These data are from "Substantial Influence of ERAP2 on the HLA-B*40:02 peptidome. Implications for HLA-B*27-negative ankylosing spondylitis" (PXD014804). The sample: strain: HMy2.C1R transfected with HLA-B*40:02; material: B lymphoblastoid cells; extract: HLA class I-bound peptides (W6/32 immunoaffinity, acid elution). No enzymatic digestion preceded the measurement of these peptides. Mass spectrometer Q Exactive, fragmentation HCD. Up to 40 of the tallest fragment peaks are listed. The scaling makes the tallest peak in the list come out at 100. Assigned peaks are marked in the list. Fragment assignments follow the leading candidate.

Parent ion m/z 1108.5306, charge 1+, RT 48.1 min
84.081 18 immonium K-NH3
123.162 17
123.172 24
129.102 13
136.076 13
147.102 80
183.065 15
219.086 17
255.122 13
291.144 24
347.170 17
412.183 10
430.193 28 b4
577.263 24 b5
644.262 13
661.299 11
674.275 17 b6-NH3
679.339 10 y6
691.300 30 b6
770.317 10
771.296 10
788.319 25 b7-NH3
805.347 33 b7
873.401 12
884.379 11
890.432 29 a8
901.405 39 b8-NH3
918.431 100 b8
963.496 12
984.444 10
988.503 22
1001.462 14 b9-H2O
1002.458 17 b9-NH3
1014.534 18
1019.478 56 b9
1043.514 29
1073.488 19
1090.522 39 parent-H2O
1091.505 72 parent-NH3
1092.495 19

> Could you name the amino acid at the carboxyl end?
A, alanine.

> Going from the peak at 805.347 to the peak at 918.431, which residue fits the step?
Between the peaks lies a gap of 113.084, matching leucine or isoleucine (L/I), for which the residue mass is 113.084.

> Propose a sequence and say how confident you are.
1. KEGDFNNLTA (high, 99%)

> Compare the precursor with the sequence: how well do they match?
A theoretical m/z of 1108.5269 puts the error at +3.3 ppm.

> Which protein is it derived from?
Periodic tryptophan protein 2 homolog (PWP2, Q15269), residues 284 to 293.